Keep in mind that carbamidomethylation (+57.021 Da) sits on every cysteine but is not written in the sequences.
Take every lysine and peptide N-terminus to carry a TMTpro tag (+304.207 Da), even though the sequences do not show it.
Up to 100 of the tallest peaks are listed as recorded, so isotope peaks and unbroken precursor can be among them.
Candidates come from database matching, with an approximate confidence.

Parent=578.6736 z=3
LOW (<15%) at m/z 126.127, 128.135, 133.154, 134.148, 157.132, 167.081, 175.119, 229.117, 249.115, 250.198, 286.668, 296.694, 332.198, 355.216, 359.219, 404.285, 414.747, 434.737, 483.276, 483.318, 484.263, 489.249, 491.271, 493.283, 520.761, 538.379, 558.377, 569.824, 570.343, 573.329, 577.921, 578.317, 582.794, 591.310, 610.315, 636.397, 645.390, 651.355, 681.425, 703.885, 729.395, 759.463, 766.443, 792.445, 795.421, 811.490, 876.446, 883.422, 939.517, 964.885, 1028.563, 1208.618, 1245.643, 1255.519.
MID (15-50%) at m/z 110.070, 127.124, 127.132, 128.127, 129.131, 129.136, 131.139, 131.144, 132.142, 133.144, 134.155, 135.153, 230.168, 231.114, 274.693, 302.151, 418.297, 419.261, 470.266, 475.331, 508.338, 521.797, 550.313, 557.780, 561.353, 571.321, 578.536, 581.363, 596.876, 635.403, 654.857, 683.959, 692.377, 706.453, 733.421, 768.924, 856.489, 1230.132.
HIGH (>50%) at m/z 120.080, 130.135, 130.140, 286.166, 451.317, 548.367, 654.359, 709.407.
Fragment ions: 451.317 (y1), 548.367 (y2), 274.693 (y2^2+), 635.403 (y3), 706.453 (y4), 418.297 (b1), 581.363 (b2), 709.407 (b3), 856.489 (b4), 1028.563 (b6), 759.463 (y5-18), 939.517 (b5-18), 681.425 (a3), 120.080 (imm F), 126.127 (reporter ion), 127.124 (reporter ion), 127.132 (reporter ion), 128.127 (reporter ion), 128.135 (reporter ion), 129.131 (reporter ion), 129.136 (reporter ion), 130.135 (reporter ion), 130.140 (reporter ion), 131.139 (reporter ion), 131.144 (reporter ion), 132.142 (reporter ion), 133.144 (reporter ion), 133.154 (reporter ion), 134.148 (reporter ion), 134.155 (reporter ion), 135.153 (reporter ion)
Proposed peptide: IYQFTAASPK, almost certain
Mods: only the fixed ones
Matched intensity: 45%
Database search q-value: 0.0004
Stretches of unproven order: T5-A6

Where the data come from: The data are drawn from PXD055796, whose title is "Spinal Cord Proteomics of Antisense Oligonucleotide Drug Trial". The sample originates from Homo sapiens. Recorded for this sample: run type: fraction series; material: spinal cord tissue; extract: high-pH reversed-phase peptide fraction; fraction: 28. The proteins underwent trypsin digestion. Precursors were fragmented using HCD; instrument: Orbitrap Astral.